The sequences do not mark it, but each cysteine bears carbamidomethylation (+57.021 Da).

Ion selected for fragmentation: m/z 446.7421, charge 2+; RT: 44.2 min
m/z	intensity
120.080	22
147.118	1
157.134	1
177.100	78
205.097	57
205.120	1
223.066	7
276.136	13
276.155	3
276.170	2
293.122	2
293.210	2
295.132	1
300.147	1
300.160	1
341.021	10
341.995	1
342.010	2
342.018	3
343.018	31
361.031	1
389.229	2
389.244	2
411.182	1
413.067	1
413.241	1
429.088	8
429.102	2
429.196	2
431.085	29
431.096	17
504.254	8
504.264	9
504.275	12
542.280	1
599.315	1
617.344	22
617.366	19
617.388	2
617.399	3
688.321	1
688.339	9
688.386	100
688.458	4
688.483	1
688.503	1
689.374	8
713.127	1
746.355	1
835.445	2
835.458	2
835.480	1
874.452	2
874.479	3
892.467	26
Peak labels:
m/z 276.16: y2 +EK
m/z 389.24: y3 +I
m/z 504.26: y4 +D
m/z 617.34: y5 +I
m/z 688.39: y6 +A
m/z 835.46: y7 +F
m/z 205.10: b2 +GF
m/z 276.14: b3 +A
m/z 504.25: b5 +ID
m/z 599.32: b6-H2O
m/z 177.10: a2
m/z 413.24: internal-AIDI
m/z 120.08: imm(F)
Suggested sequence: GFAIDIEK
Reliability: 0.99
Chemical formula: C41H65N9O13
Calculated monoisotopic mass: 891.4702 Da
Matched intensity: 58%
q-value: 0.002
Precursor neutral mass: 891.470 Da

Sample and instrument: The sample was obtained from Gossypium hirsutum. Experimental condition: material: cottonseed meal protein isolate; treatment: gossypol removal (phosphoric acid in ethanol). Digest: trypsin. Mass spectrometer used: TripleTOF 6600.